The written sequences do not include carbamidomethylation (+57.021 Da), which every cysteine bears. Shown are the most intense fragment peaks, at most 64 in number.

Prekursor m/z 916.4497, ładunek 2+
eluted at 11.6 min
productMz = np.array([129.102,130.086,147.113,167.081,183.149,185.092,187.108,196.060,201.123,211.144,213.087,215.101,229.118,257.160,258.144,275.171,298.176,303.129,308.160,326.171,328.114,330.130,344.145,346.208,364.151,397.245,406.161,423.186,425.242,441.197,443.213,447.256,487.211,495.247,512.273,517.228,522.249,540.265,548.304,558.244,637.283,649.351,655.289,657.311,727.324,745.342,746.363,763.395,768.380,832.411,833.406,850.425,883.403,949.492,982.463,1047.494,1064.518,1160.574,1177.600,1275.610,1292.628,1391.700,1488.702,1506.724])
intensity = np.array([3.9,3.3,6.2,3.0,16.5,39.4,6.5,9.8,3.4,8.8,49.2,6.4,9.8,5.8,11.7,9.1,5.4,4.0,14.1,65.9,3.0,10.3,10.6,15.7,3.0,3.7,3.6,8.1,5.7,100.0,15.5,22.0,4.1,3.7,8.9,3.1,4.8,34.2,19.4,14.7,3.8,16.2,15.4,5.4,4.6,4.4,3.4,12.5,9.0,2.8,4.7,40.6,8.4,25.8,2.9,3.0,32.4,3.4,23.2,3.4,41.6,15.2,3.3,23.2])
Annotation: 147.113: y1 +K; 275.171: y2 +Q; 346.208: y3 +A; 447.256: y4 +T; 548.304: y5 +T; 649.351: y6 +T; 763.395: y7 +N; 850.425: y8 +S; 949.492: y9 +V; 1064.518: y10 +D; 1177.600: y11 +L; 1292.628: y12 +D; 1391.700: y13 +V; 1506.724: y14 +D; 213.087: b2 +DP; 326.171: b3 +I; 441.197: b4 +D; 540.265: b5 +V; 655.289: b6 +D; 768.380: b7 +L; 883.403: b8 +D; 982.463: b9 +V; 129.102: y1-H2O; 130.086: y1-NH3; 257.160: y2-H2O; 258.144: y2-NH3; 746.363: y7-NH3; 832.411: y8-H2O; 833.406: y8-NH3; 1047.494: y10-NH3; 1160.574: y11-NH3; 1275.610: y12-NH3; 308.160: b3-H2O; 423.186: b4-H2O; 637.283: b6-H2O; 185.092: a2; 298.176: a3; 512.273: a5; 183.149: PI-CO internal; 187.108: VS internal; 201.123: ID-CO internal; 211.144: PI internal; 215.101: DV internal; 229.118: ID internal; 303.129: SNT internal; 330.130: DVD internal; 344.145: DLD internal; 443.213: IDVD internal
Matches:
- DPIDVDLDVSNTTTAQK (confidence 99%)
Modifications: none
Chemical formula: C76H126N20O32
Monoisotopic mass: 1830.8847 Da
Matched intensity: 91%
Residues whose order the peaks leave open: D1-P2

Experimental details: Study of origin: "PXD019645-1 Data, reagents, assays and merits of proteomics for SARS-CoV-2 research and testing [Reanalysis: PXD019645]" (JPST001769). Proteins were cut into peptides with trypsin. Spectra from Orbitrap Fusion Lumos.